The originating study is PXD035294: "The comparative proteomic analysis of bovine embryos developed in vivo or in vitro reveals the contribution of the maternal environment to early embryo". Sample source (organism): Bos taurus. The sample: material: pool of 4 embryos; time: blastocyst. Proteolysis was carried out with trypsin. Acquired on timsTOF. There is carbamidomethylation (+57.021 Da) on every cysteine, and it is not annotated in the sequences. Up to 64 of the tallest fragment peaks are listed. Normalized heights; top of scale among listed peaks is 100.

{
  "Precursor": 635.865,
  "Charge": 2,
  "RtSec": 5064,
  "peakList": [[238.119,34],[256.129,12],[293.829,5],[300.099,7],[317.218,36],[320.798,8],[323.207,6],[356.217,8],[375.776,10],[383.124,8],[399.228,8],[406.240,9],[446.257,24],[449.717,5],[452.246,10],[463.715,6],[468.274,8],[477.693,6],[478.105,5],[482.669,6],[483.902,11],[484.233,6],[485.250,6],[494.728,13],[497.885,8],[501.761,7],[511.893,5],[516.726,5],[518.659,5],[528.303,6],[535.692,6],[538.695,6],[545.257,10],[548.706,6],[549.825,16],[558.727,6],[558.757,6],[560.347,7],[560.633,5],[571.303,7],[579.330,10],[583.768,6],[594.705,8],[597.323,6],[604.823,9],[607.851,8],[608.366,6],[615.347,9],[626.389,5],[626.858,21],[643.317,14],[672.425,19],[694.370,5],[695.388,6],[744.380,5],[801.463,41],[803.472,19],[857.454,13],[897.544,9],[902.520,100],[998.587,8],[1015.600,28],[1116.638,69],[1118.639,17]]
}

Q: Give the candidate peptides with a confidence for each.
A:
1. GPTLTEILEGLK (confident, 99%)

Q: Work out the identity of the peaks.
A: {"317.218": "y3", "446.257": "y4", "672.425": "y6", "801.463": "y7", "902.520": "y8", "1015.600": "y9", "1116.638": "y10", "256.129": "b3", "998.587": "y9-NH3", "549.825": "y10-H2O++", "238.119": "b3-H2O", "452.246": "b5-H2O", "694.370": "b7-H2O", "626.858": "parent-H2O++", "356.217": "EIL internal"}

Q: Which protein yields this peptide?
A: Serpin A3-3 (SERPINA3-3, Q3ZEJ6), residues 87 to 98; the same sequence is also encoded elsewhere (other genes: 2).

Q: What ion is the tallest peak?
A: m/z 902.520, ion y8, the last 8 residues (TEILEGLK), charge 1+.

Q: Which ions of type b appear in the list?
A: b3.

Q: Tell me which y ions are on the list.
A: y3, y4, y6, y7, y8, y9 and y10.